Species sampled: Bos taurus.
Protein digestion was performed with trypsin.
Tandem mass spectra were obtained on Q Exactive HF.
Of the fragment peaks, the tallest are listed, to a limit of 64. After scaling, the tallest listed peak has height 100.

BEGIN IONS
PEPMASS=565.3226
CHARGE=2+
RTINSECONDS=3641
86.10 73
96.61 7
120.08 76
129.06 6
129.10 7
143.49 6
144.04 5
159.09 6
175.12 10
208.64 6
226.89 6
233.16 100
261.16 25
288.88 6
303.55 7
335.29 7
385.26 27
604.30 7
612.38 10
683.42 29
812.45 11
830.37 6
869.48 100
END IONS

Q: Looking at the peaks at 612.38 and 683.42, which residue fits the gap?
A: The gap amounts to 71.04; the matching residue is alanine (A) at residue mass 71.04.

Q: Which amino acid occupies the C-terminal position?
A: Arginine [R].

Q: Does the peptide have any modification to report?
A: Modifications to report: none.

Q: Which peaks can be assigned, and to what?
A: 175.12 [y1 +R]; 385.26 [y3 +PL]; 612.38 [y5 +NI]; 683.42 [y6 +A]; 869.48 [y8 +GE]; 261.16 [b2 +FL]; 233.16 [a2]; 86.10 [Imm-L/I]; 120.08 [Imm-F]

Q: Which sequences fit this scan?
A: FLGEANIPLR [99%]

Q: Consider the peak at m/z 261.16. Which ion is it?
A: m/z 261.16 is due to b2, that is, the first 2 residues (FL), charge 1+.